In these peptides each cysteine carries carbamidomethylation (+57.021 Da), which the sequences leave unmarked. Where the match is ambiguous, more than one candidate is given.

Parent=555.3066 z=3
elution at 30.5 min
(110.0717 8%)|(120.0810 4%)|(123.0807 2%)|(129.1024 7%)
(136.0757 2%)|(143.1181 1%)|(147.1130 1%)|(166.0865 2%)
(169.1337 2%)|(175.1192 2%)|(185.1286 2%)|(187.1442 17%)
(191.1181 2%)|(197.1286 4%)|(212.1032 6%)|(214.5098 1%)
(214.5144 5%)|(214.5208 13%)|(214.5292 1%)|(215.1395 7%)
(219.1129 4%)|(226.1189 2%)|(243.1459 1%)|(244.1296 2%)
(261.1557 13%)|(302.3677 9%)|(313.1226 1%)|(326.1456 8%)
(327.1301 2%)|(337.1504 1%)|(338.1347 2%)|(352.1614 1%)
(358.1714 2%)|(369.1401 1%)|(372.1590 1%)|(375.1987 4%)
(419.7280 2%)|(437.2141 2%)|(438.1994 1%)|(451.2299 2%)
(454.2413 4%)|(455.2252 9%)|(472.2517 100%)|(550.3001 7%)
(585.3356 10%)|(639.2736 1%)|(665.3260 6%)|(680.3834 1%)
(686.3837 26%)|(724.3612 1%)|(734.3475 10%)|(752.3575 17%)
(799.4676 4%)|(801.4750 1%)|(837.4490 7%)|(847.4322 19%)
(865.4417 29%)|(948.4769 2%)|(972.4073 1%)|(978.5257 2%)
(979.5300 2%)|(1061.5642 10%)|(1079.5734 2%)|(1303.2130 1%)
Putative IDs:
1. LAEHVDSLITIPNNK - confident
Mass error: +2.3 ppm; Share of listed intensity explained: 83%; Cleavages seen: 12 of 14; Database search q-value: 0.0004; Protein: Cell division protein FtsZ (ftsZ, A0A2S6EV62); Residues: 156-170; Observed mass: 1662.898 Da
Peak identities:
(110.0717 8%) (Imm-H)|(120.0810 4%) (?)|(123.0807 2%) (?)|(129.1024 7%) (y(1)-H2O)
(136.0757 2%) (?)|(143.1181 1%) (?)|(147.1130 1%) (y(1))|(166.0865 2%) (?)
(169.1337 2%) (?)|(175.1192 2%) (?)|(185.1286 2%) (b(2))|(187.1442 17%) (int IT-CO)
(191.1181 2%) (?)|(197.1286 4%) (int IT-H2O)|(212.1032 6%) (int PN)|(214.5098 1%) (?)
(214.5144 5%) (?)|(214.5208 13%) (?)|(214.5292 1%) (?)|(215.1395 7%) (int IT)
(219.1129 4%) (?)|(226.1189 2%) (b(4)^2+)|(243.1459 1%) (y(2)-H2O)|(244.1296 2%) (y(2)-NH3)
(261.1557 13%) (y(2))|(302.3677 9%) (?)|(313.1226 1%) (?)|(326.1456 8%) (int PNN)
(327.1301 2%) (?)|(337.1504 1%) (?)|(338.1347 2%) (?)|(352.1614 1%) (int HVD)
(358.1714 2%) (y(3)-NH3)|(369.1401 1%) (?)|(372.1590 1%) (?)|(375.1987 4%) (y(3))
(419.7280 2%) (?)|(437.2141 2%) (int AEHV)|(438.1994 1%) (?)|(451.2299 2%) (b(4))
(454.2413 4%) (y(4)-H2O)|(455.2252 9%) (y(4)-NH3)|(472.2517 100%) (y(4))|(550.3001 7%) (b(5))
(585.3356 10%) (y(5))|(639.2736 1%) (?)|(665.3260 6%) (b(6))|(680.3834 1%) (?)
(686.3837 26%) (y(6))|(724.3612 1%) (a(7))|(734.3475 10%) (b(7)-H2O)|(752.3575 17%) (b(7))
(799.4676 4%) (y(7))|(801.4750 1%) (?)|(837.4490 7%) (a(8))|(847.4322 19%) (b(8)-H2O)
(865.4417 29%) (b(8))|(948.4769 2%) (?)|(972.4073 1%) (?)|(978.5257 2%) (b(9))
(979.5300 2%) (b(9) 13C)|(1061.5642 10%) (b(10)-H2O)|(1079.5734 2%) (b(10))|(1303.2130 1%) (?)

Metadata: Organism(s): Legionella pneumophila. Protein digestion was performed with trypsin. Mass spectrometer Q Exactive, fragmentation HCD.